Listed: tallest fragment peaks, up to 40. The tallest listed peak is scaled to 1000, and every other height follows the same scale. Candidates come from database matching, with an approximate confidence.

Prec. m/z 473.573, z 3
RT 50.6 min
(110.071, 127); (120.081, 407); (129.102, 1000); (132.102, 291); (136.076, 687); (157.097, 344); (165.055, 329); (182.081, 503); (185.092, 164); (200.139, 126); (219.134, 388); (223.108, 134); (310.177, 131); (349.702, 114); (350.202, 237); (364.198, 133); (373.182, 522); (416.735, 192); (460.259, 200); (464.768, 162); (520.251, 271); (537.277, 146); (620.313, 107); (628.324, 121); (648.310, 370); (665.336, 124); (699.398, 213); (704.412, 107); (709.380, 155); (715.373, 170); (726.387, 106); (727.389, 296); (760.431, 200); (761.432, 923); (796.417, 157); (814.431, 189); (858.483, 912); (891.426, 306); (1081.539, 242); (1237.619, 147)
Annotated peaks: y1 182.081, y2 310.177, b3 373.182, b4 520.251, b5 648.310, b7 891.426, b10 1237.619, a5 620.313, imm(F) 120.081, imm(Y) 136.076
Candidate sequences:
1. RTDFQKDFAKY: 0.99
Modifications: none; Molecular formula: C65H95N17O19; Intensity explained: 30%; Backbone bonds with an ion: 6 of 10; Neutral mass: 1417.697 Da; Stretches of unproven order: R1-D3, K6-D7, F8-A9

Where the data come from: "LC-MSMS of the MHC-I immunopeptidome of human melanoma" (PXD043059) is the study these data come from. Source organism: Homo sapiens. Proteolytic digestion was not part of the sample preparation. The instrument in this experiment was orbitrap.